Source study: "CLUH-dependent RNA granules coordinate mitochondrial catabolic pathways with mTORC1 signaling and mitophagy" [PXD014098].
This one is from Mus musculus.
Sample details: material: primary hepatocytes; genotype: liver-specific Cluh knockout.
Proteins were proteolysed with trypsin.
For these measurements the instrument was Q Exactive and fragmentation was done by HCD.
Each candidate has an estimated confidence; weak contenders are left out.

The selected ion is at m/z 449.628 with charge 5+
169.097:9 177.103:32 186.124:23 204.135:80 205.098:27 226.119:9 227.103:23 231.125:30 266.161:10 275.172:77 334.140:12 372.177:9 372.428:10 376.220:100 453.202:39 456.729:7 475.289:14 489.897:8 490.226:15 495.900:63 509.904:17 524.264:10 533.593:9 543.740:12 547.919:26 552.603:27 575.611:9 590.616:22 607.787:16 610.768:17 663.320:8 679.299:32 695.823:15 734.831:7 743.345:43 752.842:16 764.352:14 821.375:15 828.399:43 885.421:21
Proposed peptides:
1. KHGGPADEERHVGDLGNVTAGK [fairly confident]
Chemical formula: C93H150N32O33
Monoisotopic mass: 2243.1043 Da
Share of listed intensity explained: 60%
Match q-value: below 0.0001
Order not fixed by the main ion series: K1-H2, G3-D7, E8-H11, V12-D14, G21-K22
Matched peaks: 169.10 [internal PA] | 186.12 [y2-18] | 204.14 [y2] | 226.12 [internal GPA] | 266.16 [b2] | 275.17 [y3] | 376.22 [y4] | 475.29 [y5] | 495.90 [b14(3+)] | 533.59 [b15(3+)] | 552.60 [b16(3+)] | 590.62 [b17(3+)] | 607.79 [b11(2+)] | 663.32 [b7] | 734.83 [b14-17(2+)] | 743.35 [b14(2+)] | 828.40 [b16(2+)] | 885.42 [b17(2+)]